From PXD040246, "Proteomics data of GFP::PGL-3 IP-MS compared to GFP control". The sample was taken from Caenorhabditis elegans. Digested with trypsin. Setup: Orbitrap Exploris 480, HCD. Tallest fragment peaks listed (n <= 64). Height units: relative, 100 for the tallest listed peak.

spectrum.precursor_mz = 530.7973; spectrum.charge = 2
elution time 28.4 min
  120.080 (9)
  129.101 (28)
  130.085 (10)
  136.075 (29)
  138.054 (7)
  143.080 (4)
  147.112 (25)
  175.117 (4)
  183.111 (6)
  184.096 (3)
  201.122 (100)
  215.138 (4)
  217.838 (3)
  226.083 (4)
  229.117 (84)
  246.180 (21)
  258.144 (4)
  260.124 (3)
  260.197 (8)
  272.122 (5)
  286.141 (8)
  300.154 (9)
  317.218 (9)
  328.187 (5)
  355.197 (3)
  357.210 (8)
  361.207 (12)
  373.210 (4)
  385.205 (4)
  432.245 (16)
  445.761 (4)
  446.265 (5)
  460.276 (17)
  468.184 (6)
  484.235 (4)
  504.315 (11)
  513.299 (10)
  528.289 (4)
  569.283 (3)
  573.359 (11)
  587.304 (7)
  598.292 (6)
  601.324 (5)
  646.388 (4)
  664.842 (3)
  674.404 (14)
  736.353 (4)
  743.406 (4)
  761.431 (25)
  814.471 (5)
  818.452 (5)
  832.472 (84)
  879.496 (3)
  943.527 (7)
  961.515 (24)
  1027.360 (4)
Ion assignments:
m/z 147.112: y1 +K
m/z 246.180: y2 +V
m/z 361.207: y3 +D
m/z 460.276: y4 +V
m/z 573.359: y5 +I
m/z 674.404: y6 +T
m/z 761.431: y7 +S
m/z 832.472: y8 +A
m/z 961.515: y9 +E
m/z 229.117: b2 +VE
m/z 300.154: b3 +A
m/z 601.324: b6 +STI
m/z 129.101: y1-H2O
m/z 130.085: y1-NH3
m/z 814.471: y8-H2O
m/z 201.122: a2
m/z 215.138: internal TI
m/z 260.124: internal AST
m/z 328.187: internal IVD
m/z 373.210: internal ASTI
Sequences that fit:
  VEASTIVDVK (0.99)
Modified residues: none; Chemical formula: C46H81N11O17; Calculated mass: 1059.5812 Da; Bonds covered: 9 of 9; Source protein: SKA complex subunit 1 (ska-1, Q9XWS0); Position in protein: 78-87; Organism: Caenorhabditis elegans; Measured neutral mass: 1059.580 Da; Order not shown by the fragments: none